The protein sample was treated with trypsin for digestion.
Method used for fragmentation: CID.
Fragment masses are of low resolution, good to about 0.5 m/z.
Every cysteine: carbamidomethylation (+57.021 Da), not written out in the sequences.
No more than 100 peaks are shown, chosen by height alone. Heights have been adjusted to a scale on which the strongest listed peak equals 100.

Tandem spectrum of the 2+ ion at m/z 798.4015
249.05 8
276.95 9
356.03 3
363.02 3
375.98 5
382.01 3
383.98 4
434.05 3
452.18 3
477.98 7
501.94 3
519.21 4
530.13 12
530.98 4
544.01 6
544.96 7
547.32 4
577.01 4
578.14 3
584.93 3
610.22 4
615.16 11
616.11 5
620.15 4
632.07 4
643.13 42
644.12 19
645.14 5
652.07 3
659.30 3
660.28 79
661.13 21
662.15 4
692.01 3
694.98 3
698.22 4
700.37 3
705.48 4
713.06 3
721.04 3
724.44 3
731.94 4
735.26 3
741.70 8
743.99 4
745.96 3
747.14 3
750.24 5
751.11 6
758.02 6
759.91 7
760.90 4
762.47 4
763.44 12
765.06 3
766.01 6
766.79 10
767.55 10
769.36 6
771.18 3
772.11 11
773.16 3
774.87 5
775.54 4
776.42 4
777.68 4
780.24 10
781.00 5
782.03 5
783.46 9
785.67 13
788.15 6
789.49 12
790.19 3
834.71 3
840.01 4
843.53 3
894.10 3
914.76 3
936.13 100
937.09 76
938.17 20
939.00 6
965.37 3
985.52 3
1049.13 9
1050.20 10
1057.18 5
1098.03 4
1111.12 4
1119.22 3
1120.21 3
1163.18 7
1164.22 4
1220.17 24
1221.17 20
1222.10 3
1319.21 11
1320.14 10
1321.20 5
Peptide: LYVGNLPFDVDSEK (99%)
Calculated mass: 1594.7879 Da
Share of listed intensity explained: 51%
Cleavages seen: 9 of 13
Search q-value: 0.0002
Observed mass: 1594.788 Da
Fragment annotation: 276.95 b2 | 363.02 y3 | 375.98 b3 | 477.98 y4 | 530.13 b5-NH3 | 530.98 b5-NH3 iso1 | 577.01 y5 | 632.07 a6 | 643.13 b6-NH3 | 644.12 b6-NH3 iso1 | 660.28 b6 or y12 2+ | 692.01 y6 | 741.70 y13 2+ | 936.13 y8 | 937.09 y8 iso1 | 1049.13 y9 | 1220.17 y11 | 1221.17 y11 iso1 | 1319.21 y12 | 1320.14 y12 iso1